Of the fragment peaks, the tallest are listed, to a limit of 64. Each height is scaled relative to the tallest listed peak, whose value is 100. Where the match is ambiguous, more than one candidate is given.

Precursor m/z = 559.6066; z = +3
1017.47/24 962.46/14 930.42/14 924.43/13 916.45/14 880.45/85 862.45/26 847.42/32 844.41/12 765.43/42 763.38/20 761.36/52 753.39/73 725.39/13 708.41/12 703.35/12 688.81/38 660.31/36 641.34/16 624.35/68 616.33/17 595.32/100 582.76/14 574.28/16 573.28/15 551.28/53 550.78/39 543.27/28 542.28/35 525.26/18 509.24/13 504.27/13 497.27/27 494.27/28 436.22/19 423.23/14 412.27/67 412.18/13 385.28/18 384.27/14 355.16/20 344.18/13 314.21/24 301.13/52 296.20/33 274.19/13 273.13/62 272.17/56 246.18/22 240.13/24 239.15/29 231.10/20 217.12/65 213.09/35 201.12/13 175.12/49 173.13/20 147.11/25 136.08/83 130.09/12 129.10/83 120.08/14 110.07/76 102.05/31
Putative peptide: RIAAPDEYTSHMGTK
Reliability: secure, 99%
Mods: none
Calculated monoisotopic mass: 1675.7988 Da
Mass error: -0.5 ppm
Cleavages seen: 8 of 14
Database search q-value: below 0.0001
Protein: Beta-ketoacyl-[acyl-carrier-protein] synthase III (fabH, B2UPJ0)
Stretches of unproven order: R1-A4, P5-D6, M12-T14
Explained peaks:
1017.47/24(?) 962.46/14(?) 930.42/14(?) 924.43/13(y8) 916.45/14(b8) 880.45/85(?) 862.45/26(?) 847.42/32(?) 844.41/12(?) 765.43/42(?) 763.38/20(?) 761.36/52(y7) 753.39/73(b7) 725.39/13(a7) 708.41/12(?) 703.35/12(?) 688.81/38(?) 660.31/36(y6) 641.34/16(?) 624.35/68(b6) 616.33/17(?) 595.32/100(?) 582.76/14(?) 574.28/16(?) 573.28/15(y5) 551.28/53(?) 550.78/39(?) 543.27/28(?) 542.28/35(?) 525.26/18(?) 509.24/13(?) 504.27/13(?) 497.27/27(?) 494.27/28(?) 436.22/19(y4) 423.23/14(?) 412.27/67(b4) 412.18/13(?) 385.28/18(?) 384.27/14(a4) 355.16/20(int(AAPD)) 344.18/13(?) 314.21/24(?) 301.13/52(?) 296.20/33(?) 274.19/13(?) 273.13/62(?) 272.17/56(?) 246.18/22(?) 240.13/24(int(AAP)) 239.15/29(?) 231.10/20(?) 217.12/65(?) 213.09/35(?) 201.12/13(?) 175.12/49(?) 173.13/20(?) 147.11/25(y1) 136.08/83(imm. Y) 130.09/12(y1-NH3) 129.10/83(y1-H2O) 120.08/14(?) 110.07/76(imm. H) 102.05/31(imm. E)

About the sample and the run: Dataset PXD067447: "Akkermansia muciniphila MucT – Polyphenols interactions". The sample under study is from Akkermansia muciniphila ATCC BAA-835. Sample details: strain: MucT (ATCC BAA-835); material: cells; medium: basal medium; treatment: vehicle control; time: 12 h. Protease: trypsin. Spectra from Orbitrap Exploris 480, fragmentation method HCD.